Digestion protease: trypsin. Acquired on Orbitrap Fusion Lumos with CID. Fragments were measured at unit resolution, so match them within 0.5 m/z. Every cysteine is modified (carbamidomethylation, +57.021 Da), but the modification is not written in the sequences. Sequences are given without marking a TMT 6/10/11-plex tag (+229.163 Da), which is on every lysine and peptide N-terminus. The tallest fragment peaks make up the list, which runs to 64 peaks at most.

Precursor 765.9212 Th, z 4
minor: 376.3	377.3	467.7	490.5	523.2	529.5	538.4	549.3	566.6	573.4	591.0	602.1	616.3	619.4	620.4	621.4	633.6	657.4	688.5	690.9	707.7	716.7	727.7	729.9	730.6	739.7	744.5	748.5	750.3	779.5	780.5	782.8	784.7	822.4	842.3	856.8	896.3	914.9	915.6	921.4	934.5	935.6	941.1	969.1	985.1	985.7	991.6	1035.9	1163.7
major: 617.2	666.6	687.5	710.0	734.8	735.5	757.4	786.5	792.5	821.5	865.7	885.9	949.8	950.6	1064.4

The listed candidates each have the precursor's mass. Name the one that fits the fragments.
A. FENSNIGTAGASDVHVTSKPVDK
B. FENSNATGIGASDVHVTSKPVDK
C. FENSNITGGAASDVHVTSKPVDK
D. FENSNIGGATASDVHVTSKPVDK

Pick A, FENSNIGTAGASDVHVTSKPVDK. Count the b and y ions that match: 32 for A, 24 for B, 27 for C and 27 for D.

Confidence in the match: near certain, 99%
Fragment annotation: 376.3 = y1, 566.6 = y6^2+, 591.0 = y12^3+, 617.2 = y7^2+, 666.6 = y8^2+, 687.5 = y4, 688.5 = y4 M+1, 707.7 = b4, 710.0 = y17^3+, 784.7 = y10^2+, 792.5 = b19^3+, 821.5 = b5, 822.4 = b5 M+1, 842.3 = y11^2+, 865.7 = b15^2+, 885.9 = y12^2+, 914.9 = b16^2+, 921.4 = y13^2+, 934.5 = b6, 935.6 = b6 M+1, 949.8 = y14^2+, 985.1 = y15^2+, 991.6 = b7, 1035.9 = y16^2+, 1064.4 = y17^2+, 1163.7 = b9